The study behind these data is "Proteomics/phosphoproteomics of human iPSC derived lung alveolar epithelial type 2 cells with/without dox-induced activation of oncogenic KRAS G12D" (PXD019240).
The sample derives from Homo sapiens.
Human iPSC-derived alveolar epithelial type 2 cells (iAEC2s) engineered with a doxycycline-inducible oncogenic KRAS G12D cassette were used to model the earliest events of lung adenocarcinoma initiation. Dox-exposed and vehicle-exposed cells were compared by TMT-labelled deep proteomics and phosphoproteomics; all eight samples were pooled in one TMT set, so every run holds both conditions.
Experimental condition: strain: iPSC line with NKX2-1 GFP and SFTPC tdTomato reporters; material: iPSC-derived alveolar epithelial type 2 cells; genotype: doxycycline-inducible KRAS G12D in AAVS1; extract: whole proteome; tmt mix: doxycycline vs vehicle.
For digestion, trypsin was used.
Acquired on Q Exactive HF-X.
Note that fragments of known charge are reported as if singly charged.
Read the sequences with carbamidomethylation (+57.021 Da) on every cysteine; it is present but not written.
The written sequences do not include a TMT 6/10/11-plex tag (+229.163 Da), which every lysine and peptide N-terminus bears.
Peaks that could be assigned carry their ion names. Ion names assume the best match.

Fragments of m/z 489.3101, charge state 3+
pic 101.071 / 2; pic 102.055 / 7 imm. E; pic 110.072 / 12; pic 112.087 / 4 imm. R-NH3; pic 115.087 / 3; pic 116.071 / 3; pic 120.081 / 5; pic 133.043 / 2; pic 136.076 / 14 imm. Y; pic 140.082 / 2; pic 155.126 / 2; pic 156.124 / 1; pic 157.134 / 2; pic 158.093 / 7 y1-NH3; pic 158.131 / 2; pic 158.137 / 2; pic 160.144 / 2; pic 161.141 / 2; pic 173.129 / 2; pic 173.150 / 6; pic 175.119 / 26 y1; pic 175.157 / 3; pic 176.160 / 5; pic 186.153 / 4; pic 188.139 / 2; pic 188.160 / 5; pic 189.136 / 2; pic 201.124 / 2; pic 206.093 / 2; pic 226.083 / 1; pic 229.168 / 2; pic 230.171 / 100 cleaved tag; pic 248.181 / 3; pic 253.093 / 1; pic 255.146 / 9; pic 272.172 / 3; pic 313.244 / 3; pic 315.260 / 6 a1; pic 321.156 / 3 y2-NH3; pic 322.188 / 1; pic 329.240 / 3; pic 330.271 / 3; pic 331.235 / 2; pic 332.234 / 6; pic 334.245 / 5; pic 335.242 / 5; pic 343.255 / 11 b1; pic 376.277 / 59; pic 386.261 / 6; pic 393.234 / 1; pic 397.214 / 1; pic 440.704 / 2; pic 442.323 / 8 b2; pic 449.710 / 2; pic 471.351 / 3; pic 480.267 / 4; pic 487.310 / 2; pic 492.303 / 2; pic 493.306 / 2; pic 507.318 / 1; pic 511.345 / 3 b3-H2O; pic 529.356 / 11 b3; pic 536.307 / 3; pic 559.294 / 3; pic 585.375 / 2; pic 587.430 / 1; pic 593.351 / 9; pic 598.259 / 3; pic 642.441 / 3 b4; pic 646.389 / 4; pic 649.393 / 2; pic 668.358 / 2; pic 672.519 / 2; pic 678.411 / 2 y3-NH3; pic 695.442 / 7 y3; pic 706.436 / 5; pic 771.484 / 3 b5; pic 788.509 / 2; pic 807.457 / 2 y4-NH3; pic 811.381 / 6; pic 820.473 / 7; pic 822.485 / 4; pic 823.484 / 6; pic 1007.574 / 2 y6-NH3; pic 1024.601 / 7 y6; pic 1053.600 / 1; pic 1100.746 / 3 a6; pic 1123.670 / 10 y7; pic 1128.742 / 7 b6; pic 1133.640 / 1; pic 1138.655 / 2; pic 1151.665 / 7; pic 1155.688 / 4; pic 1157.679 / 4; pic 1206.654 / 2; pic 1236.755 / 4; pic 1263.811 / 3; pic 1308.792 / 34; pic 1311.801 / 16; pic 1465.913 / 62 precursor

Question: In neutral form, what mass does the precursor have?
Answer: 1464.908 Da. Working: subtract the proton mass 1.00728 from the m/z, then multiply by 3.

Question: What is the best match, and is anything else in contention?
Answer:
1. LVSLEKYR (confidence 99%)

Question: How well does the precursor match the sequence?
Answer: The error is +1.0 ppm relative to the theoretical m/z of 489.3096.

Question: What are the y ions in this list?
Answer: y1, y3, y6 and y7.

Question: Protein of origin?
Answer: Glutathione peroxidase 7 (GPX7, Q96SL4), residues 37 to 44.

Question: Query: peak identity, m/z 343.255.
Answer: Ion b1 is the peak at m/z 343.255: the first residue (L), charge 1+.